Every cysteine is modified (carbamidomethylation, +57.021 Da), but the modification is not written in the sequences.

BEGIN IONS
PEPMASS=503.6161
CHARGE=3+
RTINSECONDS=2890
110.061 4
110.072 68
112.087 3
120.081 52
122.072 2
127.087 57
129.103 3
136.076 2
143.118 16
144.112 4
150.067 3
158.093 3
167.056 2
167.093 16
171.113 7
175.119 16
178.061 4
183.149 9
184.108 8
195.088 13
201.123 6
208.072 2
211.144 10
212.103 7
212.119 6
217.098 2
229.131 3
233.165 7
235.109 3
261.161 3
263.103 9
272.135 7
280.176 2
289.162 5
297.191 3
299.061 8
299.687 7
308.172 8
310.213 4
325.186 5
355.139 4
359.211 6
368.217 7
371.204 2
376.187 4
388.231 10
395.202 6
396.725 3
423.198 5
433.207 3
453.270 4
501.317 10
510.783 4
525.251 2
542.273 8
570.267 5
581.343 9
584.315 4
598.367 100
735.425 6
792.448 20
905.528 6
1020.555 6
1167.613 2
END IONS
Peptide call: K(+43.01)GLFDLGHPLVNR (moderate, 70%); alternatively (+43.01)-KGLFDLGHPLVNR (very weak, 15%)
Annotated peaks for the leading candidate:
y5	598.367
imm. H	110.072
imm. F	120.081
y7	792.448
int GL-CO	143.118
int GH-CO	167.093
y1	175.119
int GH	195.088
y3	388.231
int PL	211.144
y4	501.317
int FD	263.103
int PL-CO	183.149
y5-NH3	581.343
int LGH	308.172
b2-NH3	212.103
y6^2+	368.217
y2-NH3	272.135
int LF-CO	233.165
int GL	171.113
y5^2+	299.687
y8	905.528
y6	735.425
y9	1020.555
y2	289.162
b3-NH3	325.186
int DLGH	423.198
y10^2+	584.315
y8^2+	453.270
int PLV	310.213
y9^2+	510.783
a1	144.112
int LFD	376.187
int FD-CO	235.109
imm. R-NH3	112.087
y7^2+	396.725
b2	229.131
y1-NH3	158.093
int LF	261.161
int GLFD	433.207
y3-NH3	371.204

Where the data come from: Proteins were proteolysed with trypsin. Fragmentation by HCD.